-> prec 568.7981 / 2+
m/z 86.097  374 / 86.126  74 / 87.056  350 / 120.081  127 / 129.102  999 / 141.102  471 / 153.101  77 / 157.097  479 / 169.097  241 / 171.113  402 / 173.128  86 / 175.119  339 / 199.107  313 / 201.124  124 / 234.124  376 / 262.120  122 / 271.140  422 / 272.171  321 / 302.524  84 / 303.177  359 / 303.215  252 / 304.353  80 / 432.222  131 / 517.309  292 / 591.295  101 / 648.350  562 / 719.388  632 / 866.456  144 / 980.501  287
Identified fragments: 129.102 a2, 719.388 y6, 648.350 y5, 157.097 b2, 271.140 b3, 234.124 int. NF-CO, 87.056 imm N, 517.309 y4, 980.501 y8, 303.215 y2, 866.456 y7, 432.222 int. VNFA, 120.081 imm F, 262.120 int. NF
Candidate: GVNFAMVDRK
Confidence: almost certain, 99%
Modifications: none | Chemical formula: C49H81N15O14S | Calculated monoisotopic mass: 1135.5808 Da | Precursor mass error: +0.7 ppm | Backbone bonds with an ion: 6 of 9 | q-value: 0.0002 | Precursor neutral mass: 1135.582 Da | Stretches of unproven order: G1-V2, V7-D8, R9-K10

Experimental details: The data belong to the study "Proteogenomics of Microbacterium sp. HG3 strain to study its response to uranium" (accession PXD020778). The biological source of the sample is Microbacterium sp. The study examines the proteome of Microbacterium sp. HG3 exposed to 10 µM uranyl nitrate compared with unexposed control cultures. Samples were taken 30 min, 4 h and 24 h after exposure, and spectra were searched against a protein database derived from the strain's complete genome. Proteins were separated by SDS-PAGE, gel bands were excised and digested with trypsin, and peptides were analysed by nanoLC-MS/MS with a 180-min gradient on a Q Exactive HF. Sample details: strain: HG3. Enzymatic digestion was performed using trypsin. MS used: Q Exactive HF.